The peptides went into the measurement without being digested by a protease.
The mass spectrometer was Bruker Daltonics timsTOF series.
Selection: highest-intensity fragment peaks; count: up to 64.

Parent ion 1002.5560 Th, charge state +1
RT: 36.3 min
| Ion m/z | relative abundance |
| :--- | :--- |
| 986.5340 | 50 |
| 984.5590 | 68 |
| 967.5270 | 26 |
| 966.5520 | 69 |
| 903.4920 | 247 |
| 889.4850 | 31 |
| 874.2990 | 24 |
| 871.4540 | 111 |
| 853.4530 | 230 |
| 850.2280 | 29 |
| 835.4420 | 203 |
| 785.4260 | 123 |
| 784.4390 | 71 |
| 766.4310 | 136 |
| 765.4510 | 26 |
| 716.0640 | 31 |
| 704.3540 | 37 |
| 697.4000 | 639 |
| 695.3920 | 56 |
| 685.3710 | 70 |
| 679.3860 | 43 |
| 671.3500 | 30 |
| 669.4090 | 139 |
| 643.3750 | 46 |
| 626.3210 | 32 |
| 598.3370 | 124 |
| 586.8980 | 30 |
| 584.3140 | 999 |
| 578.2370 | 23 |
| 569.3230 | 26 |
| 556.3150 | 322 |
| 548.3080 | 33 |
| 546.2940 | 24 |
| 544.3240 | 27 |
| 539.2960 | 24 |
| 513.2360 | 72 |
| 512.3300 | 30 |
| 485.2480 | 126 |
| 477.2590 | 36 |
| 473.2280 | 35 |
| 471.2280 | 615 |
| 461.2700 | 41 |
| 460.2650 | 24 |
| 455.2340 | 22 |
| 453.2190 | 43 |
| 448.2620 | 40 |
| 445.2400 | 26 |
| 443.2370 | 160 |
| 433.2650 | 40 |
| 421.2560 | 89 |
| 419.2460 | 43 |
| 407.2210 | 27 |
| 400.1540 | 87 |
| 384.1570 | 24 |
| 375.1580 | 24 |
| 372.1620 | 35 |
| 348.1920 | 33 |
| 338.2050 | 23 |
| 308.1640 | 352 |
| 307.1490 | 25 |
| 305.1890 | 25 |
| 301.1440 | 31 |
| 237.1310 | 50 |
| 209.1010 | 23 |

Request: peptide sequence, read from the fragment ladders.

The precursor is at m/z 1002.5560, its charge is 1+, and its neutral mass is 1001.549 Da.

y ions, from the C-terminus, starting at water plus a proton (19.018):
y ion 419.2460: +400.2282 = a stretch of undetermined residues
y ion 695.3920: +276.1460 = a gap (could be L/I + Y, in either order)
y ion 766.4310: +71.0390 = A
y ion 903.4920: +137.0610 = H
Last y ion to whole peptide (MH+): 99.06 = V

b ladder as read from the N-terminus, with a proton (1.007) as the base:
b2 237.1310: +236.1237 = a gap (could be H + V, in either order)
b3 308.1640: +71.0330 = A
b4 471.2280: +163.0640 = Y
b5 584.3140: +113.0860 = L/I
b6 697.4000: +113.0860 = L/I
b7 784.4390: +87.0390 = S
b8 871.4540: +87.0150 = S
Subtracting water and the last b ion from MH+: 113.09 = L/I

The matching sequence is VHAYIISSL, which has a calculated mass of 1001.555 Da. Note that the steps do not separate L from I.

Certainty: very strong, 99%
Annotated peaks: int(HA) = 209.10 | b(2) = 237.13 | b(3) = 308.16 | int(AYI) = 348.19 | int(HAY) = 372.16 | y(4) = 419.25 | a(4) = 443.24 | b(4)-H2O = 453.22 | int(AYII) = 461.27 | b(4) = 471.23 | int(YIIS) = 477.26 | int(HAYI) = 485.25 | a(5) = 556.32 | b(5) = 584.31 | a(6) = 669.41 | b(6)-H2O = 679.39 | y(6) = 695.39 | b(6) = 697.40 | y(7) = 766.43 | b(7) = 784.44 | b(8)-H2O = 853.45 | b(8) = 871.45 | y(8) = 903.49 | prec-H2O = 984.56